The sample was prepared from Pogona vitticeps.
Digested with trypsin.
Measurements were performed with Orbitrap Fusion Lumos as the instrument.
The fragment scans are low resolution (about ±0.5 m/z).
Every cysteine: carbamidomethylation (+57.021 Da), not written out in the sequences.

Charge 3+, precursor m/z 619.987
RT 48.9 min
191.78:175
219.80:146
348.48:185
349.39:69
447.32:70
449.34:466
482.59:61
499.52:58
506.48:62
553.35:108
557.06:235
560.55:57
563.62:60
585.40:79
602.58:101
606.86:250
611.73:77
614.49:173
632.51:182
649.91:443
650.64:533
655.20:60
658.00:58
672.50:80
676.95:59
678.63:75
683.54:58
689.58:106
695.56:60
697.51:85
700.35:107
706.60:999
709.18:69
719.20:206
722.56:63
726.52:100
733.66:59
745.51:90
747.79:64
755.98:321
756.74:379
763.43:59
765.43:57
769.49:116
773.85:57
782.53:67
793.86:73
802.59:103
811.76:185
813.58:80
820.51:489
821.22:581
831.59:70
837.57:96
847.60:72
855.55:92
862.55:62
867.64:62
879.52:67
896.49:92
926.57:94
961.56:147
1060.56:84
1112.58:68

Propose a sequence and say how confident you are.
- SMEVLSVTDGGSPVPARR: confident, 99%

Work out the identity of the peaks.
- y6^2, 348.48
- b4, 447.32
- y10^2, 506.48
- y11^2, 557.06
- y13^2, 649.91
- y6, 695.56
- y14-H2O^2, 697.51
- y14^2, 706.60
- y15^2, 755.98
- y7-NH3, 765.43
- y7, 782.53
- y16^2, 820.51
- b8, 847.60
- y9-NH3, 879.52
- y9, 896.49
- y11, 1112.58

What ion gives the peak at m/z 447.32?
The annotation at m/z 447.32 is b4, which stands for the first 4 residues (SMEV), charge 1+.

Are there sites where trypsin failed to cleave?
1, namely after R17.

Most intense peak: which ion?
m/z 706.60 is assigned as y14^2, that is, the last 14 residues (LSVTDGGSPVPARR), charge 2+.